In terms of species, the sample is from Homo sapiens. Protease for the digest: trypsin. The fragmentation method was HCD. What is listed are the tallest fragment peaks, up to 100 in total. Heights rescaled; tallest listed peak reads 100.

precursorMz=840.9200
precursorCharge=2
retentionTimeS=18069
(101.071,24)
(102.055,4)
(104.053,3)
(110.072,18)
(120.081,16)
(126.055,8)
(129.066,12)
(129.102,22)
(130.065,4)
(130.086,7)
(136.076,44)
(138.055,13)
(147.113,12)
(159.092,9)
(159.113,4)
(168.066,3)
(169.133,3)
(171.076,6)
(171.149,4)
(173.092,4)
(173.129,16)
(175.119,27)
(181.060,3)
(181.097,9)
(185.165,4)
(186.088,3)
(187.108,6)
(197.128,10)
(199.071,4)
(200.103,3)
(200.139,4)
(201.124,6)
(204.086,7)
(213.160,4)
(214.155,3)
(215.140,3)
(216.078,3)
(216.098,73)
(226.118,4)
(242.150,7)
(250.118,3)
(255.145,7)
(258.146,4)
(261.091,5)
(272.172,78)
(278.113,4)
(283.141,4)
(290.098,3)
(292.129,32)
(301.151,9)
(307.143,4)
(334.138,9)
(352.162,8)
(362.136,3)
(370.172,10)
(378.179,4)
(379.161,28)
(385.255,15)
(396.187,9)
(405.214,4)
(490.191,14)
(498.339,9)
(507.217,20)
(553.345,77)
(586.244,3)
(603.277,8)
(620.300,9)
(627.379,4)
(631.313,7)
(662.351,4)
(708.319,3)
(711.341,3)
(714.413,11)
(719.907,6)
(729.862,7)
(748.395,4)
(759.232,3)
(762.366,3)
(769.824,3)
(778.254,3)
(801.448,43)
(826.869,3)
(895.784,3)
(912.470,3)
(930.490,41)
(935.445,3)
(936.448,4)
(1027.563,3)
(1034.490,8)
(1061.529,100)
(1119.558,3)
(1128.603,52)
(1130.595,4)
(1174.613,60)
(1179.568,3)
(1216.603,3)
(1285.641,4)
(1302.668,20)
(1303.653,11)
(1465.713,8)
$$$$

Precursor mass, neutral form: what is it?
From (m/z − 1.00728) × 2 we get 1679.825 Da.

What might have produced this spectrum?
TNYQIMESSELIPR
ID confidence: 99%

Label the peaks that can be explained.
- 175.12: y(1)
- 272.17: y(2)
- 385.26: y(3)
- 498.34: y(4)
- 627.38: y(5)
- 714.41: y(6)
- 801.45: y(7)
- 930.49: y(8)
- 1061.53: y(9)
- 1174.61: y(10)
- 1302.67: y(11)
- 216.10: b(2)
- 379.16: b(3)
- 507.22: b(4)
- 620.30: b(5)
- 255.15: y(2)-NH3
- 912.47: y(8)-H2O
- 1285.64: y(11)-NH3
- 199.07: b(2)-NH3
- 362.14: b(3)-NH3
- 490.19: b(4)-NH3
- 603.28: b(5)-NH3
- 214.16: QI-CO internal
- 242.15: QI internal
- 250.12: NY-CO internal
- 261.09: ME internal
- 278.11: NY internal
- 292.13: YQ internal
- 405.21: YQI internal
- 101.07: imm Q
- 102.06: imm E
- 104.05: imm M
- 136.08: imm Y

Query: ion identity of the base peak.
For m/z 1061.529, the assignment is y(9): the last 9 residues (MESSELIPR), charge 1+.